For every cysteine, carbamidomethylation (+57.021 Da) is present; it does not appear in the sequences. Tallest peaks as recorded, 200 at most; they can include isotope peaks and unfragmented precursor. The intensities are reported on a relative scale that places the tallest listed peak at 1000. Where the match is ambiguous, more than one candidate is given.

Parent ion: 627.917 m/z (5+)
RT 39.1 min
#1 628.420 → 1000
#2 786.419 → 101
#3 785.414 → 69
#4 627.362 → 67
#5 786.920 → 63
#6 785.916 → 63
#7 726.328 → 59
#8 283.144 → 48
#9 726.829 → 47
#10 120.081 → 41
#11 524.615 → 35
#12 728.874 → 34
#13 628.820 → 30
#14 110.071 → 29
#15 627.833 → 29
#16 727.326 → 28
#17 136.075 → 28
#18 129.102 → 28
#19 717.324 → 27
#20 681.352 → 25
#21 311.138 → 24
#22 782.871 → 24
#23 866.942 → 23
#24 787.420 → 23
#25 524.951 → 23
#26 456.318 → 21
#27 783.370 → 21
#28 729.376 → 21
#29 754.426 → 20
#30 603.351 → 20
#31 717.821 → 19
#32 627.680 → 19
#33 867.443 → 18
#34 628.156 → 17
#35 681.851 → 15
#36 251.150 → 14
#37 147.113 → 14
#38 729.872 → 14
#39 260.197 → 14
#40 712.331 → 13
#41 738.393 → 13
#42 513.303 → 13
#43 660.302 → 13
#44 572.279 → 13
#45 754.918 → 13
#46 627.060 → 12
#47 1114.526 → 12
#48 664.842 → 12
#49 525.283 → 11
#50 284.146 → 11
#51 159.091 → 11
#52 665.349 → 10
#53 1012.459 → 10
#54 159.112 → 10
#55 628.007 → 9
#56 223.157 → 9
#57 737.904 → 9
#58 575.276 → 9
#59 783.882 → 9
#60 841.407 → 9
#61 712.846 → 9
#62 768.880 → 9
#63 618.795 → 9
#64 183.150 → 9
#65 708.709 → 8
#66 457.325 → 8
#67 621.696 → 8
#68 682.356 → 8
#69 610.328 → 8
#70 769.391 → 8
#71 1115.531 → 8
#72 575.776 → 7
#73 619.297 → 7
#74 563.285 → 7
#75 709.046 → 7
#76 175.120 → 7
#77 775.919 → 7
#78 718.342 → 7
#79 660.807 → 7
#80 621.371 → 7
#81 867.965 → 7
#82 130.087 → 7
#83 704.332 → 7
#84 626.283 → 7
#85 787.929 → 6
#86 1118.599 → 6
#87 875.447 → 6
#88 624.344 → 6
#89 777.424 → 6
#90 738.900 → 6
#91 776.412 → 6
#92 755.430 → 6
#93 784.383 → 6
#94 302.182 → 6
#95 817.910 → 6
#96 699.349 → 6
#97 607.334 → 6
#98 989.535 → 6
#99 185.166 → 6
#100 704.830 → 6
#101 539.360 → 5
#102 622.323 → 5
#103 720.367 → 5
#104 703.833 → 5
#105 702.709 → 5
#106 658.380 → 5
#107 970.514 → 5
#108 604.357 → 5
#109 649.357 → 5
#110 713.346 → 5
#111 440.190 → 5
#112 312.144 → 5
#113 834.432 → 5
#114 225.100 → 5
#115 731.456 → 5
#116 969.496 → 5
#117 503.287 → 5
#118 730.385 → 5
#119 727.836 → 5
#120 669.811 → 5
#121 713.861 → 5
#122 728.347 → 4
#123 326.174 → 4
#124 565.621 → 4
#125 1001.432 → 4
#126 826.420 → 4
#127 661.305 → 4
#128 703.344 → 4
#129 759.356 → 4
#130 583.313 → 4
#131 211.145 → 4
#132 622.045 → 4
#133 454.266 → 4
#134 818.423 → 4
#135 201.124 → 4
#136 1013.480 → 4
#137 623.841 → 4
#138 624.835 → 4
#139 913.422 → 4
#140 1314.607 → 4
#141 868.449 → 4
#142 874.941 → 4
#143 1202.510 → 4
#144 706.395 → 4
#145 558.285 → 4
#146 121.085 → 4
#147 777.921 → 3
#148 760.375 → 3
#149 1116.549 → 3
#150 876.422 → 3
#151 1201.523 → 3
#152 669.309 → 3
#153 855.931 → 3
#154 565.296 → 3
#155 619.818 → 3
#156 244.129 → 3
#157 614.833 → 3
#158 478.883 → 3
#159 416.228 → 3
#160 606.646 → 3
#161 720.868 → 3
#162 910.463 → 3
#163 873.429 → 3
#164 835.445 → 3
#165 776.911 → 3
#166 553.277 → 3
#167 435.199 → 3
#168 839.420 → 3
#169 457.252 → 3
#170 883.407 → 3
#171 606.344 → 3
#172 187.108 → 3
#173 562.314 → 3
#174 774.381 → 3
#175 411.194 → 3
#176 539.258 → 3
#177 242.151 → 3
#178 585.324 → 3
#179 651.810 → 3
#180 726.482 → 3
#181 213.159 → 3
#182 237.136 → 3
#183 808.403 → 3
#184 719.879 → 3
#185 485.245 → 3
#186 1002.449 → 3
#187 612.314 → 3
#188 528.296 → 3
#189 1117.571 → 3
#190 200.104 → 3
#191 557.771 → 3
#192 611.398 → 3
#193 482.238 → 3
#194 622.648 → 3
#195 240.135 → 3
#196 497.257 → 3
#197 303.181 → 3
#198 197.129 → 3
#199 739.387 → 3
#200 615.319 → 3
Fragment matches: Imm-H at 110.07; y1-H2O at 129.10; y1-NH3 at 130.09; y1 at 147.11; Imm-W at 159.09; internal IP-CO at 183.15; internal PV at 197.13; internal IP at 211.15; a2 at 223.16; internal HS at 225.10; internal VH at 237.14; internal DK at 244.13; b2 at 251.15; y2 at 260.20; y5++ at 302.18; internal PID at 326.17; y10+++ at 416.23; internal HSTN at 440.19; internal PIDK at 454.27; internal PVM[Oxidation]L at 457.25; y13+++ at 524.62; y13+++ iso1 at 524.95; y13+++ iso2 at 525.28; y5-CH4SO at 539.36; y14+++ at 562.31; b9++ at 575.28; b9++ iso1 at 575.78; internal PIDKE at 583.31; y5 at 603.35; y5 iso1 at 604.36; y10-H2O++ at 614.83; y10-NH3++ at 615.32; b10++ at 618.80; b10++ iso1 at 619.30; y10++ at 623.84; y10++ iso1 at 624.34; b5 at 626.28; y11-CH4SO++ at 649.36; b11-H2O++ at 660.30; b11-H2O++ iso1 at 660.81; b11-H2O++ iso2 at 661.31; b11++ at 669.31; b11++ iso1 at 669.81; y11++ at 681.35; y11++ iso1 at 681.85; y11++ iso2 at 682.36; y18+++ at 708.71; y18+++ iso1 at 709.05; b12-H2O++ at 717.32; b12-H2O++ iso1 at 717.82; b12++ at 726.33; b12++ iso1 at 726.83; b12++ iso2 at 727.33; y6 at 731.46; y12++ at 737.90; y13-CH4SO++ at 754.43; b19+++ at 759.36; y13-H2O++ at 777.42; y13-H2O++ iso1 at 777.92; b13++ at 782.87; b13++ iso1 at 783.37; y13++ at 786.42; y13++ iso1 at 786.92; y13++ iso2 at 787.42; y13++ iso3 at 787.93; y22+++ at 875.45; b23+++ at 910.46; y8 at 989.54; b8 at 1012.46; y9 at 1118.60
Proposed peptide: HLCTNTWVHSTNIPIDKEEEKPVM[Oxidation]LK
Assignment confidence: 0.99
Could also be: -
Monoisotopic mass: 3134.5529 Da; Cleavages seen: 20 of 25; Precursor neutral mass: 3134.549 Da; Residues whose order the peaks leave open: H1-L2, C3-T4, T6-V8, P22-V23

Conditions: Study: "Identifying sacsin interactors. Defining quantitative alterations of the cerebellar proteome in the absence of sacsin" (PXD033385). Organisms in this study: Homo sapiens and Mus musculus. Recorded for this sample: strain: C57BL/6; material: cerebellum; genotype: Sacs knockout; extract: whole tissue lysate (8 M urea); method: Orbitrap Exploris 480. Cleavage enzyme: trypsin. The peptide ions were fragmented by HCD.